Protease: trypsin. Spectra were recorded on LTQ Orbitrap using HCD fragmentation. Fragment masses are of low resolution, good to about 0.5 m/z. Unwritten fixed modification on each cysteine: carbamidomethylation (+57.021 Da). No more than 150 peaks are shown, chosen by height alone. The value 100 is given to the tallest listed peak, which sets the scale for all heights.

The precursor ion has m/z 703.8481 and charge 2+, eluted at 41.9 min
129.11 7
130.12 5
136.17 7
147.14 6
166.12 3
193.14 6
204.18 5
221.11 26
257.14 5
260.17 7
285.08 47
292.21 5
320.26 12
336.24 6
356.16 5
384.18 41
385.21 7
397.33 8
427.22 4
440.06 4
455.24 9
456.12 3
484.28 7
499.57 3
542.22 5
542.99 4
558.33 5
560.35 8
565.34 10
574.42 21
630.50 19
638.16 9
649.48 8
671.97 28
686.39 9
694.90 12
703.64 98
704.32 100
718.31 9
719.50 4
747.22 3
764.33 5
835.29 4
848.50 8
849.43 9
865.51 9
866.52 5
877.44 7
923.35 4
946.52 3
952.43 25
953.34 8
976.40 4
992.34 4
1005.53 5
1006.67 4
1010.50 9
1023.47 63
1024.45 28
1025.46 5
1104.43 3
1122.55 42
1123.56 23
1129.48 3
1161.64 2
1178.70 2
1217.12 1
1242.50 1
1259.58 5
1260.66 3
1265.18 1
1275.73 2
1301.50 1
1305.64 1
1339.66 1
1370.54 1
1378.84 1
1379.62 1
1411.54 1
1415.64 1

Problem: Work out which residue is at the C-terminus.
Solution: It is lysine (K).

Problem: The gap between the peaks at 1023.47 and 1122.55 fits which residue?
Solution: That is a gap of 99.08, so it matches valine (V) (residue mass 99.07).

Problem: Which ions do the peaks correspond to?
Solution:
ion	m/z
y1 +K	147.14
y2 +I	260.17
y3 +H	397.33
y4 +S	484.28
y6 +AY	718.31
y7 +F	865.51
y8 +S	952.43
y9 +A	1023.47
y10 +V	1122.55
y11 +H	1259.58
y11 2+	630.50
b2 +M(+15.99)H	285.08
b3 +V	384.18
b4 +A	455.24
b5 +S	542.22
b8 +FAY	923.35
b9 +S	1010.50
b10 2+ +H	574.42
y1-H2O	129.11
y7-NH3	848.50
y9-H2O	1005.53
y10-H2O	1104.43
b9-H2O	992.34
b10-H2O	1129.48
a2	257.14
a3	356.16
a4	427.22
precursor-H2O 2+	694.90
imm(Y)	136.17
b3 isotope	385.21
b4 isotope	456.12
y6 isotope	719.50
y7 isotope	866.52
y8 isotope	953.34
y9 isotope	1024.45
y10 isotope	1123.56

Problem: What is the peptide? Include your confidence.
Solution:
#1 M(+15.99)HVASFAYSHIK | 95%
#2 MH(+15.99)VASFAYSHIK | 5%
The doubt is over which residue is modified.

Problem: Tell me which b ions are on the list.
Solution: b2, b3, b4, b5, b8, b9 and b10.

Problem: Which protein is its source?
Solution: Vitellogenin 6 precursor (vtg6, A0A8M1NG90), residues 592 to 603; number of other genes with the same peptide: 4.